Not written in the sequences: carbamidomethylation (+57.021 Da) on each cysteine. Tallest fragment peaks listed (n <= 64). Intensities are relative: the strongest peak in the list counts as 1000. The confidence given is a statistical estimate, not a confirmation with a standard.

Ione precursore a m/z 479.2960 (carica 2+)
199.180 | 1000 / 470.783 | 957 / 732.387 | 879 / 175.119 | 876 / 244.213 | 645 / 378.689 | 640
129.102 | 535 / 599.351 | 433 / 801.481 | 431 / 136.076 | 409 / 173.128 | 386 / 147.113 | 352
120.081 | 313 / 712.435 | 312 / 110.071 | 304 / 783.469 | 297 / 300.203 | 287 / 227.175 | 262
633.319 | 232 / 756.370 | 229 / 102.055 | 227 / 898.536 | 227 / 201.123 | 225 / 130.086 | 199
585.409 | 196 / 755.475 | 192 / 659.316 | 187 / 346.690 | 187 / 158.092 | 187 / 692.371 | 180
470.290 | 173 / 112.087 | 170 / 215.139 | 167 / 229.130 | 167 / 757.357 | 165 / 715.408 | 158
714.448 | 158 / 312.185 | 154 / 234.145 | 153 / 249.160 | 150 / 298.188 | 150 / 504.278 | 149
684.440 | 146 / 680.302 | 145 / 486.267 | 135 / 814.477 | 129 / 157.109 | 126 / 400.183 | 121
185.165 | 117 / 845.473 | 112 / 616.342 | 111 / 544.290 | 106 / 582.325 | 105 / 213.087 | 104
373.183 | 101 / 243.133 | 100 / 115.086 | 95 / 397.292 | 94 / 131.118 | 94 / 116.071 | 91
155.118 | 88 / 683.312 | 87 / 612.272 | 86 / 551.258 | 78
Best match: RSEILIAR, 99%
Modified residues: none
Elemental formula: C41H76N14O12
Monoisotopic mass: 956.5767 Da
Precursor mass error: +0.8 ppm
Share of listed intensity explained: 34%
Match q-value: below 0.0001
From protein: Phosphoribulokinase /uridine kinase family protein (EHI_087540, C4LXT6)
Protein positions: 74-81
Observed mass: 956.577 Da
Order not fixed by the main ion series: none
Marked peaks: 102.055 -> immonium E, 112.087 -> immonium R-17, 157.109 -> y1-18, 158.092 -> y1-17, 175.119 -> y1, 229.130 -> y2-17, 373.183 -> b3, 470.290 -> prec-18^2, 470.783 -> prec-17^2, 486.267 -> b4, 582.325 -> b5-17, 585.409 -> y5, 599.351 -> b5, 684.440 -> a6, 712.435 -> b6, 714.448 -> y6, 755.475 -> a7, 783.469 -> b7, 801.481 -> y7
Likely also present: LIVENGVSK (2+), giving 147.113 -> y1, 227.175 -> b2, 234.145 -> y2, 504.278 -> y5, 633.319 -> y6, 732.387 -> y7, 845.473 -> y8

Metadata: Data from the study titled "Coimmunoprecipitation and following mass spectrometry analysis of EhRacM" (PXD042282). The sample derives from Entamoeba histolytica HM-1:IMSS. Experimental condition: strain: HM-1:IMSS; material: trophozoites; genotype: empty vector (pEhEx-HA mock); treatment: DSP crosslinking; medium: BIS medium; extract: anti-HA co-immunoprecipitation eluate. Enzyme used for proteolysis: trypsin. Instrument = Orbitrap Fusion Lumos.